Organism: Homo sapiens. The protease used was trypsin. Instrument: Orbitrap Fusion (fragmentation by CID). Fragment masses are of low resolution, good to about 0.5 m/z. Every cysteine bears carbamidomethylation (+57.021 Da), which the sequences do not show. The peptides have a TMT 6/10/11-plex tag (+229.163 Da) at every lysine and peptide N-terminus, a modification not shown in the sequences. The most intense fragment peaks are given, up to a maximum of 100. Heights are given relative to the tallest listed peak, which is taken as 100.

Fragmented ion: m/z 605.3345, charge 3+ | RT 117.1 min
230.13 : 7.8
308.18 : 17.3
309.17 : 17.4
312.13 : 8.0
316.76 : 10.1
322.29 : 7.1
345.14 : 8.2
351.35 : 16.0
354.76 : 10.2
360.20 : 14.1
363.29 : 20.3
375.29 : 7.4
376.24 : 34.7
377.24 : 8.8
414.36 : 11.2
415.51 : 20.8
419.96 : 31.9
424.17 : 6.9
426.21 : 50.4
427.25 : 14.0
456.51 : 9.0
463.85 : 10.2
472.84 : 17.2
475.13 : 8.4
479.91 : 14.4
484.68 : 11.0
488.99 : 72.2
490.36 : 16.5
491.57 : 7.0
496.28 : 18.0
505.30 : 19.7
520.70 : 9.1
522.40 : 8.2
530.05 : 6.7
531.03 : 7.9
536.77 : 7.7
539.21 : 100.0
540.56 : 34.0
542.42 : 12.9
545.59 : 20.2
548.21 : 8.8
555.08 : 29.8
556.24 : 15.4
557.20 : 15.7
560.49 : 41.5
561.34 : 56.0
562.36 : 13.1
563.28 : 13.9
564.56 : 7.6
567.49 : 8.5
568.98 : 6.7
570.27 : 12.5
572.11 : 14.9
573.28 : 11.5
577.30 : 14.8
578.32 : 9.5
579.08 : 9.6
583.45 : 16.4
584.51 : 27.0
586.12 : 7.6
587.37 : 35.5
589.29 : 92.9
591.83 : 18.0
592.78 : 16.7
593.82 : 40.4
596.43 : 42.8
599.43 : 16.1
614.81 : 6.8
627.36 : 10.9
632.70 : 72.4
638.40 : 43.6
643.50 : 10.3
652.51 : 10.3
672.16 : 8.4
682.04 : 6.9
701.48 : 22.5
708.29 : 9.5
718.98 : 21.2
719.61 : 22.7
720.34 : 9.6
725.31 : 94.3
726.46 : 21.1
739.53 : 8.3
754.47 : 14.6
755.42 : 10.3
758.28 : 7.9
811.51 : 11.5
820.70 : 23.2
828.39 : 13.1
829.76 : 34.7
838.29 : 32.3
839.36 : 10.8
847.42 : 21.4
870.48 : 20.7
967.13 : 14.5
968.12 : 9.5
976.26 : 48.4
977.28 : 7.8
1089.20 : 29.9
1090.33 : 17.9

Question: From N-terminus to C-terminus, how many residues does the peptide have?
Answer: The peptide has 13 residues.

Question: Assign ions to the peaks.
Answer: 312.13 y2 | 426.21 y3 | 539.21 y4 | 725.31 y5 | 838.29 y6 | 419.96 y6 2+ | 548.21 y8 2+ | 591.83 y9 2+ | 627.36 y10 2+ | 414.36 b2 | 561.34 b3 | 847.42 b6 | 424.17 b6 2+ | 488.99 b7 2+ | 545.59 b8 2+ | 638.40 b9 2+ | 820.70 b12 2+ | 599.43 prec-H2O 3+ | 427.25 y3 isotope | 562.36 b3 isotope | 726.46 y5 isotope | 839.36 y6 isotope

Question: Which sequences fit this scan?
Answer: ALFASQELWLNHR (confidence 0.99)

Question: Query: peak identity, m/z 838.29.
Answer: You are looking at y6 at m/z 838.29, which corresponds to the last 6 residues (LWLNHR), charge 1+.

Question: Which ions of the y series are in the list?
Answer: y2, y3, y4, y5, y6, y8, y9 and y10.

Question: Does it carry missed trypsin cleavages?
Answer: Zero missed sites.

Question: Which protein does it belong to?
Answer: Zinc finger protein 574 (ZNF574, Q6ZN55), residues 133 to 145.